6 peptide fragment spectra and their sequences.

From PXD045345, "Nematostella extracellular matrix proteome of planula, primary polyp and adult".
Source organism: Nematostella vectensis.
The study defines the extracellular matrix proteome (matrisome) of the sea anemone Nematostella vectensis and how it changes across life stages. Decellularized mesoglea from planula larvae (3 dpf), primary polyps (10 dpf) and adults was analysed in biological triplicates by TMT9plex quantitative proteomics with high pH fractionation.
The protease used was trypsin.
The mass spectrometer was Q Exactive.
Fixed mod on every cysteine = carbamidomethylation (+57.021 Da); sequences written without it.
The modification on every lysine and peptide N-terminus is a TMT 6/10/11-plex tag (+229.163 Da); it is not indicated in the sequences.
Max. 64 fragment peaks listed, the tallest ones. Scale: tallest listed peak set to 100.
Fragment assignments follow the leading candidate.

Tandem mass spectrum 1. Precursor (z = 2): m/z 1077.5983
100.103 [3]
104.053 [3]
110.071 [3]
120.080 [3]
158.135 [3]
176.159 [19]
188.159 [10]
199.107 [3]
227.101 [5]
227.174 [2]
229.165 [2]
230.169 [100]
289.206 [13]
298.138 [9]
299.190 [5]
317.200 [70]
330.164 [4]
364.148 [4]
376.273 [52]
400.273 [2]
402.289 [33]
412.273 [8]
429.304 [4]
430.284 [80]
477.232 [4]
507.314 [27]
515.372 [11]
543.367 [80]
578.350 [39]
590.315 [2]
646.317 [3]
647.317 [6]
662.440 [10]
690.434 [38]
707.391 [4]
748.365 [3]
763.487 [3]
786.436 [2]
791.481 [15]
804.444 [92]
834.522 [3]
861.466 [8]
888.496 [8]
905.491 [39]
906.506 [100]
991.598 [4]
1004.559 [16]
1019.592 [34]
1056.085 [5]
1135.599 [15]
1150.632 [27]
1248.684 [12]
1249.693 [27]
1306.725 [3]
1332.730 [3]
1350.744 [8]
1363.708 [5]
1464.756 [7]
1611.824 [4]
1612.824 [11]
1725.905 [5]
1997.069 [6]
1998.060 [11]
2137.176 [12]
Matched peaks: 376.27 is y1, 507.31 is y2, 578.35 is y3, 707.39 is y4, 804.44 is y5, 905.49 is y6, 1004.56 is y7, 1135.60 is y8, 1248.68 is y9, 1363.71 is y10, 1464.76 is y11, 1611.82 is y12, 317.20 is b1, 430.28 is b2, 543.37 is b3, 690.43 is b4, 791.48 is b5, 906.51 is b6, 1019.59 is b7, 1150.63 is b8, 1249.69 is b9, 1350.74 is b10, 786.44 is y5-H2O, 412.27 is b2-H2O, 888.50 is b6-H2O, 1332.73 is b10-H2O, 289.21 is a1, 402.29 is a2, 515.37 is a3, 662.44 is a4, 763.49 is a5, 991.60 is a7, 199.11 is int. TP, 227.10 is int. PE, 227.17 is int. IL, 298.14 is int. PEA, 330.16 is int. TDI, 364.15 is int. FTD, 477.23 is int. LFTD, 104.05 is imm(M), 120.08 is imm(F), 230.17 is cleaved tag
Top candidate: SILFTDIMVTPEAMK [0.99]
Mods: only the fixed ones
Chemical formula: C92[13C]8H166N18[15N]2O27S2
Bonds covered: 14 of 14

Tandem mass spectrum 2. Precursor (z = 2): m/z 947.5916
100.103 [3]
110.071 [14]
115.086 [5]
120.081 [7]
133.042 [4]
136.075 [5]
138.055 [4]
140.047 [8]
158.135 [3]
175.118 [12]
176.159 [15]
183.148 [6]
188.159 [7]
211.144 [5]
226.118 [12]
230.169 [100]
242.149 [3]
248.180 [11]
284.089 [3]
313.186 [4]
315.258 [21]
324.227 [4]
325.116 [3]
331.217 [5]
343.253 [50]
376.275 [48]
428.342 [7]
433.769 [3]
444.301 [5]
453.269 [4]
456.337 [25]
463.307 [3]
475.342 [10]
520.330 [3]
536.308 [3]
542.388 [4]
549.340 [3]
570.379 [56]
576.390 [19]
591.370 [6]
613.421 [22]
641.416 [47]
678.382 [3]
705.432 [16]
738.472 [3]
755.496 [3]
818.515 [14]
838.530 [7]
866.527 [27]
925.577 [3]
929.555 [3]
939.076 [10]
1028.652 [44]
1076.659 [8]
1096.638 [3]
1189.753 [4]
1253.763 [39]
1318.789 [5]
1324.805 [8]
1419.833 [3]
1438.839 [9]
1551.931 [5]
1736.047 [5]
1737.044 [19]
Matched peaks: 376.28 is y1, 475.34 is y2, 576.39 is y3, 705.43 is y4, 818.52 is y5, 1028.65 is y7, 1253.76 is y9, 1324.81 is y10, 1438.84 is y11, 1551.93 is y12, 343.25 is b1, 456.34 is b2, 570.38 is b3, 641.42 is b4, 738.47 is b5, 866.53 is b6, 1076.66 is b8, 1189.75 is b9, 1318.79 is b10, 1419.83 is b11, 315.26 is a1, 428.34 is a2, 542.39 is a3, 613.42 is a4, 838.53 is a6, 939.08 is prec-NH3++, 183.15 is int. PI-CO, 211.14 is int. PI, 226.12 is int. PQ, 324.23 is int. PII, 453.27 is int. PIIE, 549.34 is int. PQPII, 678.38 is int. PQPIIE, 230.17 is cleaved tag
Top candidate: LINAPQPIIETVK [0.99]
Mods: only the fixed ones
Chemical formula: C82[13C]8H154N18[15N]2O23
Bonds covered: 11 of 12

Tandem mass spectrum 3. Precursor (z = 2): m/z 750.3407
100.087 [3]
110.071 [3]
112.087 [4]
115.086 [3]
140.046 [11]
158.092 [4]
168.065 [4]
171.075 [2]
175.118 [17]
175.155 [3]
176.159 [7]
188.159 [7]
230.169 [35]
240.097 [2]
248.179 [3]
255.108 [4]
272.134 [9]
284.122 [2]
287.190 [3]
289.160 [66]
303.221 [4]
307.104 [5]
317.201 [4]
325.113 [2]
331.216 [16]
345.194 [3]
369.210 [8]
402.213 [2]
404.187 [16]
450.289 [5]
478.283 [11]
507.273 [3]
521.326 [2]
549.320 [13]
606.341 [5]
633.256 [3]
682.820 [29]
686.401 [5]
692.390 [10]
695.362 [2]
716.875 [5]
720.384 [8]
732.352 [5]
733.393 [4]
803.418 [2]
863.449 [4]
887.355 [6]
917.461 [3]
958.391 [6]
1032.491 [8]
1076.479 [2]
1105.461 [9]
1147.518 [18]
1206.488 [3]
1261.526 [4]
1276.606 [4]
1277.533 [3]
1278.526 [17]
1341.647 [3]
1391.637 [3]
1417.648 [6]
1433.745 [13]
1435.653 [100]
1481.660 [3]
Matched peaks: 175.12 is y1, 289.16 is y2, 404.19 is y3, 633.26 is y5, 331.22 is b1, 478.28 is b2, 549.32 is b3, 606.34 is b4, 720.38 is b5, 158.09 is y1-NH3, 272.13 is y2-NH3, 887.36 is y8-CH4SO, 958.39 is y9-CH4SO, 1105.46 is y10-CH4SO, 803.42 is b6-CH4SO, 917.46 is b7-CH4SO, 1032.49 is b8-CH4SO, 1147.52 is b9-CH4SO, 303.22 is a1, 450.29 is a2, 521.33 is a3, 692.39 is a5, 112.09 is imm(R-NH3), 230.17 is cleaved tag
Top candidate: TFAGNM(ox)NDDNR [0.99]
Mods: oxidation on M6
Chemical formula: C57[13C]4H95N18[15N]O23S
Bonds covered: 9 of 10

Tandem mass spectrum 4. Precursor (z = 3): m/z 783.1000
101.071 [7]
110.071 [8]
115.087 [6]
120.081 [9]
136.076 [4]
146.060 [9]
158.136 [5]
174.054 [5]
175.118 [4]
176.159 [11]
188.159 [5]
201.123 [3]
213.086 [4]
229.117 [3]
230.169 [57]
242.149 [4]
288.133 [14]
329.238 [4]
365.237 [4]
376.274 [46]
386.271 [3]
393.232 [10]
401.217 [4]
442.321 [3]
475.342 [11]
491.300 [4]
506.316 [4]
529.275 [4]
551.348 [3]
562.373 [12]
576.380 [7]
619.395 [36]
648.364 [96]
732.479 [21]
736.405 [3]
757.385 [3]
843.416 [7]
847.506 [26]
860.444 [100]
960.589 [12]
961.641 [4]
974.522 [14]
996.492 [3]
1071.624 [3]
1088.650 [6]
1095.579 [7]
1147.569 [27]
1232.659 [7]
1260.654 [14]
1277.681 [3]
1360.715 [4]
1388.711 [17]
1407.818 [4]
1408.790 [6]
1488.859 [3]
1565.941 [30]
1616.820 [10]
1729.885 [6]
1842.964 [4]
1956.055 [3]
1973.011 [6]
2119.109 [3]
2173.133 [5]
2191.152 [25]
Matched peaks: 376.27 is y1, 491.30 is y2, 961.64 is y4, 393.23 is b1, 506.32 is b2, 736.41 is b4, 996.49 is b6, 365.24 is a1, 120.08 is imm(F), 136.08 is imm(Y), 230.17 is cleaved tag
Top candidate: YLTEEMFNELKDK [0.90]
Mods: only the fixed ones
Chemical formula: C98[13C]12H174N19[15N]3O31S
Bonds covered: 7 of 12

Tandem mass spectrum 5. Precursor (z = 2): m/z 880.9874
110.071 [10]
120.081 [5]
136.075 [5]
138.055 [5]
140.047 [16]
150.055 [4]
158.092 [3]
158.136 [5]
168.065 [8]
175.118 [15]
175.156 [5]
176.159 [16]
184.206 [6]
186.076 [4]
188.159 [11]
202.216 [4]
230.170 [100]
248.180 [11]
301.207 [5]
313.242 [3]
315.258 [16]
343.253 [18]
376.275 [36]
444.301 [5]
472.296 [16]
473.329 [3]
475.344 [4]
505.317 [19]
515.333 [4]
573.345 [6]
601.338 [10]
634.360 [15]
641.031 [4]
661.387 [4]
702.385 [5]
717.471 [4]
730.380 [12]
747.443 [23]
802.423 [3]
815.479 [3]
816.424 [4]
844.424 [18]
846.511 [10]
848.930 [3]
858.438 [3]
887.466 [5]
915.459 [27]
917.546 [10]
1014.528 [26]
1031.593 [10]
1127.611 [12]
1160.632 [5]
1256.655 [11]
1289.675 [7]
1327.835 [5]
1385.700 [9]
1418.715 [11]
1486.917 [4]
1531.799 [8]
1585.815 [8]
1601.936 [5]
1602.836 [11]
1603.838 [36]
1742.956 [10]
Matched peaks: 376.28 is y1, 505.32 is y2, 634.36 is y3, 747.44 is y4, 846.51 is y5, 917.55 is y6, 1031.59 is y7, 1160.63 is y8, 1289.68 is y9, 1418.72 is y10, 343.25 is b1, 472.30 is b2, 601.34 is b3, 730.38 is b4, 844.42 is b5, 915.46 is b6, 1014.53 is b7, 1127.61 is b8, 1256.66 is b9, 1385.70 is b10, 315.26 is a1, 444.30 is a2, 573.35 is a3, 702.39 is a4, 816.42 is a5, 887.47 is a6, 230.17 is cleaved tag
Top candidate: LEEENAVLEEK [0.99]
Mods: only the fixed ones
Chemical formula: C71[13C]8H131N15[15N]2O27
Bonds covered: 10 of 10

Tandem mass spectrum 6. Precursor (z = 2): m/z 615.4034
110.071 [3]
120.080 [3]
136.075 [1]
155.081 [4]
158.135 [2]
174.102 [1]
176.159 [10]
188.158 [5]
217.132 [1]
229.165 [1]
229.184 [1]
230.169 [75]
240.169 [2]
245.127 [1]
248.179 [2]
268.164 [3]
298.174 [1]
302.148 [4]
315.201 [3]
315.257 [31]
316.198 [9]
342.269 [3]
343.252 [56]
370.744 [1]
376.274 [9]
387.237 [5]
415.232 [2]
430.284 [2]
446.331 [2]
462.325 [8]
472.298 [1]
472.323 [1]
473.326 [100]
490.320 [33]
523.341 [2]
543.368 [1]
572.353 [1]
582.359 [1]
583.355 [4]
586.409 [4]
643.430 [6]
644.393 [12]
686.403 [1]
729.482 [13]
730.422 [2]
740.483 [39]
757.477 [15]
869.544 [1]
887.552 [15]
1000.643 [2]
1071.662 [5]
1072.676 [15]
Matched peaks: 376.27 is y1, 473.33 is y2, 586.41 is y3, 643.43 is y4, 740.48 is y5, 370.74 is y5++, 887.55 is y6, 343.25 is b1, 490.32 is b2, 644.39 is b4, 757.48 is b5, 315.26 is a1, 462.33 is a2, 729.48 is a5, 155.08 is int. PG, 217.13 is int. FP-CO, 245.13 is int. FP, 268.16 is int. PGI, 302.15 is int. FPG, 415.23 is int. FPGI, 120.08 is imm(F), 230.17 is cleaved tag
Top candidate: IFPGIPK [0.99]
Mods: only the fixed ones
Chemical formula: C55[13C]8H102N10[15N]2O12
Bonds covered: 6 of 6